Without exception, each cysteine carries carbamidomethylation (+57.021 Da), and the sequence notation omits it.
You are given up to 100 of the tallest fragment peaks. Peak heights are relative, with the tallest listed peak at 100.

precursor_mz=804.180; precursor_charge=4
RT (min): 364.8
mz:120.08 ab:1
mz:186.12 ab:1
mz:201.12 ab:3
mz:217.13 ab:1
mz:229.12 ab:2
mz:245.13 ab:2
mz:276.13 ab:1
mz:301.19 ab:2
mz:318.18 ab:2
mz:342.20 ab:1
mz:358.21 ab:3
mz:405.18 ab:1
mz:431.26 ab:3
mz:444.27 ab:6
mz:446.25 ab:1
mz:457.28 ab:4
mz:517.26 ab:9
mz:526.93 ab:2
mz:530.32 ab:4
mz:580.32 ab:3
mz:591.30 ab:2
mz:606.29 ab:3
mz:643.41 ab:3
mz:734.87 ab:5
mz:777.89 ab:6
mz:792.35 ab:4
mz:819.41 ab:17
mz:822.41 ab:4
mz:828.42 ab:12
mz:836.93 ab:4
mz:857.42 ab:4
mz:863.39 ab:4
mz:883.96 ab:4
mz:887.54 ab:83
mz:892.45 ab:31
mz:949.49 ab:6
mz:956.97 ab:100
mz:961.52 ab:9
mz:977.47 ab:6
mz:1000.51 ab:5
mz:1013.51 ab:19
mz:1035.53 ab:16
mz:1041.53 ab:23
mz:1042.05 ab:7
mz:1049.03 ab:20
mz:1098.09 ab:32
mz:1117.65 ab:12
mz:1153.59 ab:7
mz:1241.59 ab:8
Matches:
1) FQEAKEELSHLLETQELAMVPFLVLGNK - fairly high, 90%
Formula: C146H233N35O44S | Organism: Toxoplasma gondii | Observed mass: 3212.691 Da | Residues whose order the peaks leave open: F1-Q2, A4-E13, M19-V20, P21-F22, G26-K28
Fragment ions:
120.08: imm F
201.12: internal-LS
217.13: internal-PF-CO
245.13: internal-PF
276.13: b(2)
318.18: y(3)
358.21: internal-PFL
405.18: b(3)
431.26: y(4)
444.27: y(8)++
457.28: internal-VPFL
530.32: y(5)
643.41: y(6)
777.89: b(13)++
819.41: b(14)-H2O++
828.42: b(14)++
887.54: y(8)
892.45: b(15)++
956.97: b(16)++
1013.51: b(17)++
1049.03: b(18)++
1117.65: y(10)

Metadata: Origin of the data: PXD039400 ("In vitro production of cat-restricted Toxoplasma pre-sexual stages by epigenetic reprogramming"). The study's record names Homo sapiens and Toxoplasma gondii RH. The sample: strain: RH AP2XII-1 mAID / AP2XI-2 mAID; material: infected human foreskin fibroblast cells; genotype: AP2XII-1 and AP2XI-2 conditional double knockdown (auxin-inducible degron); treatment: indole-3-acetic acid (AP2 depletion); time: 48 h; medium: DMEM with 10% fetal bovine serum. The digesting enzyme was trypsin. Spectra from Q Exactive HF.